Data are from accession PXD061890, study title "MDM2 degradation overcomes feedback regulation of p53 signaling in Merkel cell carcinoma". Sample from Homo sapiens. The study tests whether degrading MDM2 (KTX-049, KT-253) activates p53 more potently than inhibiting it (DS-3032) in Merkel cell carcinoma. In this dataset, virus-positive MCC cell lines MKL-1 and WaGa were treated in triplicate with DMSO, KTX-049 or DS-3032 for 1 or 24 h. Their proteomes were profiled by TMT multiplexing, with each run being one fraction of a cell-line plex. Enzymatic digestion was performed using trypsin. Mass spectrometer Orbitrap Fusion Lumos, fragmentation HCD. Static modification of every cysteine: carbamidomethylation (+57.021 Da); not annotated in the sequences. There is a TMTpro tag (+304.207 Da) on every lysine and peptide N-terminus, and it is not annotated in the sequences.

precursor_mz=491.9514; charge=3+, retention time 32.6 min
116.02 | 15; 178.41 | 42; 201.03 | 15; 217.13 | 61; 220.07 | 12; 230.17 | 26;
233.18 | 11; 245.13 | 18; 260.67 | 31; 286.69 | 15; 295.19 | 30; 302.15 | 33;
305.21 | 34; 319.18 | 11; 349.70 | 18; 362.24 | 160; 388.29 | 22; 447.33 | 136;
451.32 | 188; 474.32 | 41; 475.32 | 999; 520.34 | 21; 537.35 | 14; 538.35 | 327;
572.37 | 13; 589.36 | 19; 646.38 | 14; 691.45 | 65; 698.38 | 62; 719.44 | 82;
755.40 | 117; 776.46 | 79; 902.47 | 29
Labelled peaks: 451.32 y1, 538.35 y2, 698.38 y3, 349.70 y3(2+), 755.40 y4, 902.47 y5, 362.24 b1, 475.32 b2, 572.37 b3, 719.44 b4, 776.46 b5, 520.34 y2-H2O, 260.67 y2-H2O(2+), 447.33 a2, 691.45 a4, 217.13 int PF-CO, 245.13 int PF, 302.15 int PFG, 305.21 whole tag
Candidate peptides:
* GLPFGCSK, probability 0.99
Modifications: only the fixed ones
Chemical formula: C54[13C]14H110N12[15N]4O17S
Calculated monoisotopic mass: 1472.8307 Da
Precursor mass error: +1.2 ppm
Intensity explained: 90%
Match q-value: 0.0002